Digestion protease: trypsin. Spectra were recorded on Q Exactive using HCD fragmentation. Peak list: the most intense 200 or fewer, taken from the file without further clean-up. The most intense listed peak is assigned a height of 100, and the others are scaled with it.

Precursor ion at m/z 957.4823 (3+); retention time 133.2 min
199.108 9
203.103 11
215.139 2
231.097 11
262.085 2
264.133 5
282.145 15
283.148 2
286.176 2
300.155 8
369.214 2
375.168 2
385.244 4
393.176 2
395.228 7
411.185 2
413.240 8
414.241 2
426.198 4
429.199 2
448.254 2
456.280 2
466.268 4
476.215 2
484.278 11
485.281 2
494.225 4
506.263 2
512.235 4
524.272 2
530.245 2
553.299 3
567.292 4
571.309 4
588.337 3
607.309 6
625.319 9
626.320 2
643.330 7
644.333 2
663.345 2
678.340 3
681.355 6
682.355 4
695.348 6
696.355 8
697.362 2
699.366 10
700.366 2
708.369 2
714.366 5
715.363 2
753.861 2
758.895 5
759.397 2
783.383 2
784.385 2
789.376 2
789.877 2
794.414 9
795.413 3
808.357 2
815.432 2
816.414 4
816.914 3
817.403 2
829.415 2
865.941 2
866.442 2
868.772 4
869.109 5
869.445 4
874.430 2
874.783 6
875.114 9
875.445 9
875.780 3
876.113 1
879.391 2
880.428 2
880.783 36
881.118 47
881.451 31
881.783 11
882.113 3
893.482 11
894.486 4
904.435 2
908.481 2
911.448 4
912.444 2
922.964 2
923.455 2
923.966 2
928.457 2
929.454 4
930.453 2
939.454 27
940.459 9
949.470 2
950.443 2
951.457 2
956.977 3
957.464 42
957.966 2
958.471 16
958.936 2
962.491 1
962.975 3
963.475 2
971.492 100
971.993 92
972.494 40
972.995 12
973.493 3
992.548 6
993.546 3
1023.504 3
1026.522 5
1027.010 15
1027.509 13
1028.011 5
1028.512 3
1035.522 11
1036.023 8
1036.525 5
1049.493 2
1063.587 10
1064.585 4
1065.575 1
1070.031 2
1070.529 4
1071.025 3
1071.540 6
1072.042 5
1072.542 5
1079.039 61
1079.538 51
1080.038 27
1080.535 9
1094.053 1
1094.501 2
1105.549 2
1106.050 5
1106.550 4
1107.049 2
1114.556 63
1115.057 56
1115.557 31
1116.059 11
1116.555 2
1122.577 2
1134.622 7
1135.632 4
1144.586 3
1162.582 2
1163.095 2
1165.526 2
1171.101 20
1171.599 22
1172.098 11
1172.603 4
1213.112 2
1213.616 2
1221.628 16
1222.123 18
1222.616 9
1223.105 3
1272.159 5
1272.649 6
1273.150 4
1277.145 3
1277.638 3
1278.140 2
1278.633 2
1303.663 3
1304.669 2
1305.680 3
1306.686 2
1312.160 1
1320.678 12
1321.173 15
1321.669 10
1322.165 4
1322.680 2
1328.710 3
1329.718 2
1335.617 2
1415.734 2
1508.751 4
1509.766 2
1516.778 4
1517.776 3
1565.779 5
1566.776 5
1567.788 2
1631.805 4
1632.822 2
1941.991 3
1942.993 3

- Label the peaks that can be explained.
  - 567.292: y4
- 695.348: y5 +Q
- 794.414: y6 +V
- 893.482: y7 +V
- 992.548: y8 +V
- 1063.587: y9 +A
- 1134.622: y10 +A
- 1328.710: y11 +H[Carbamidomethyl]
- 1415.734: y12 +S
- 708.369: y12^2
- 1516.778: y13 +T
- 758.895: y13^2
- 1631.805: y14 +D
- 816.414: y14^2
- 865.941: y15^2 +V
- 922.964: y16^2 +N
- 1941.991: y17 +P
- 971.492: y17^2
- 1035.522: y18^2 +Q
- 1079.039: y19^2 +S
- 1114.556: y20^2 +A
- 1171.101: y21^2 +L
- 1221.628: y22^2 +T
- 1272.159: y23^2 +T
- 1320.678: y24^2 +P
- 880.783: y24^3
- 231.097: b2 +TE
- 429.199: b4 +PT
- 530.245: b5 +T
- 643.330: b6 +L
- 714.366: b7 +A
- 929.454: b9 +SQ
- 1026.522: b10 +P
- 904.435: b17^2
- 699.366: y12-H2O^2
- 962.491: y17-H2O^2
- 962.975: y17-NH3^2
- 1027.010: y18-NH3^2
- 1070.031: y19-H2O^2
- 1070.529: y19-NH3^2
- 1105.549: y20-H2O^2
- 1106.050: y20-NH3^2
- 1162.582: y21-NH3^2
- 1213.112: y22-NH3^2
- 1312.160: y24-NH3^2
- 411.185: b4-H2O
- 512.235: b5-H2O
- 625.319: b6-H2O
- 696.355: b7-H2O
- 783.383: b8-H2O
- 911.448: b9-H2O
- 203.103: a2
- 300.155: a3
- 199.108: internal PT
- 215.139: internal TL
- 286.176: internal TLA
- 375.168: internal QTY-H2O
- 393.176: internal QTY
- 413.240: internal PTTL
- 426.198: internal PNVD
- 484.278: internal PTTLA
- 571.309: internal PTTLAS
- 414.241: internal PTTL iso1
- 485.281: internal PTTLA iso1
- 626.320: b6-H2O iso1
- 644.333: b6 iso1
- 697.362: b7-H2O iso1
- 715.363: b7 iso1
- 759.397: y13^2 iso1
- 784.385: b8-H2O iso1
- 795.413: y6 iso1
- 816.914: y14^2 iso1
- 866.442: y15^2 iso1
- 881.118: y24^3 iso1
- 881.451: y24^3 iso2
- 881.783: y24^3 iso3
- 894.486: y7 iso1
- 912.444: b9-H2O iso1
- 930.453: b9 iso1
- 963.475: y17-NH3^2 iso1
- 971.993: y17^2 iso1
- 972.494: y17^2 iso2
- 972.995: y17^2 iso3
- 993.546: y8 iso1
- 1027.509: y18-NH3^2 iso1
- 1028.011: y18-NH3^2 iso2
- 1028.512: y18-NH3^2 iso3
- 1036.023: y18^2 iso1
- 1036.525: y18^2 iso2
- 1064.585: y9 iso1
- 1071.025: y19-NH3^2 iso1
- 1079.538: y19^2 iso1
- 1080.038: y19^2 iso2
- 1080.535: y19^2 iso3
- 1106.550: y20-NH3^2 iso1
- 1107.049: y20-NH3^2 iso2
- 1115.057: y20^2 iso1
- 1115.557: y20^2 iso2
- 1116.059: y20^2 iso3
- 1135.632: y10 iso1
- 1171.599: y21^2 iso1
- 1172.098: y21^2 iso2
- 1172.603: y21^2 iso3
- 1213.616: y22-NH3^2 iso1
- 1222.123: y22^2 iso1
- 1222.616: y22^2 iso2
- 1321.173: y24^2 iso1
- 1321.669: y24^2 iso2
- 1322.165: y24^2 iso3
- 1329.718: y11 iso1
- 1517.776: y13 iso1
- 1632.822: y14 iso1
- 1942.993: y17 iso1

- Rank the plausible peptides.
  TEPTTLASQPNVDTSH[Carbamidomethyl]AAVVVQQTYR
Estimated probability: 90%